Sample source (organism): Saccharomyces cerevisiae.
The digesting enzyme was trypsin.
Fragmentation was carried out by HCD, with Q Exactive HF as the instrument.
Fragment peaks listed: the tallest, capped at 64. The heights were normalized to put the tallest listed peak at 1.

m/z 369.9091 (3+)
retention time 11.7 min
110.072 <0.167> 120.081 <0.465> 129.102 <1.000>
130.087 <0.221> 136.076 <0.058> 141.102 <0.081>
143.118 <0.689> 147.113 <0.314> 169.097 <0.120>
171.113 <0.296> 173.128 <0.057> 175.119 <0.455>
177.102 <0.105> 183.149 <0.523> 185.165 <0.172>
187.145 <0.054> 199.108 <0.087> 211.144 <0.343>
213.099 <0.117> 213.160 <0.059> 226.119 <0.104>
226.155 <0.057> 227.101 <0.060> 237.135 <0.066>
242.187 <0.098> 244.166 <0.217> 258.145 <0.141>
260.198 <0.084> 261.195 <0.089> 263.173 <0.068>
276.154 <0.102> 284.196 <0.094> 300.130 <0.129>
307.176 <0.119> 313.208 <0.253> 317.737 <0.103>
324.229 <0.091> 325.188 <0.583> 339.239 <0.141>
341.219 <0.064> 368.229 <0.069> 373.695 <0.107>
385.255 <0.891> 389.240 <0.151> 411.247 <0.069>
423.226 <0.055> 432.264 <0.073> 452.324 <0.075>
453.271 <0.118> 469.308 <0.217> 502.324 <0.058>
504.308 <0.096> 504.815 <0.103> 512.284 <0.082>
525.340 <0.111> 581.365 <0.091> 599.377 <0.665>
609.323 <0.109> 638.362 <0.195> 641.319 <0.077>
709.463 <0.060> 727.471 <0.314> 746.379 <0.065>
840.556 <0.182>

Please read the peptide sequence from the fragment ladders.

The neutral mass is 1106.705 Da for the 3+ precursor at m/z 369.9091.

The y ladder begins at 19.018 (water plus a proton) and is read from the C-terminus:
y1 147.113: +128.095 = K
y2 276.154: +129.041 = E
y3 389.240: +113.086 = L/I
y4 502.324: +113.084 = L/I
y5 599.377: +97.053 = P
y6 727.471: +128.094 = K
y7 840.556: +113.085 = L/I
Difference between MH+ and the last y ion: 267.16 = a gap of unknown composition

Partial sequence: <267.16>LKPLLEK. Any L could be I.

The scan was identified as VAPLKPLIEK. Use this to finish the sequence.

- VAP: calculated 267.158, observed 267.16
Total: 1106.706 Da calculated, 1106.705 Da from the precursor.

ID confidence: firm, 99%
Assigned peaks:
129.102,y1-H2O
143.118,a2
599.377,y5
147.113,y1
727.471,y6
171.113,b2
313.208,y8^3+
130.087,y1-NH3
469.308,y8^2+
840.556,y7
389.240,y3
339.239,PLK internal
258.145,y2-H2O
453.271,PLIE internal
276.154,y2
324.229,PLI internal
581.365,y5-H2O
452.324,LKPL internal
709.463,y6-H2O
502.324,y4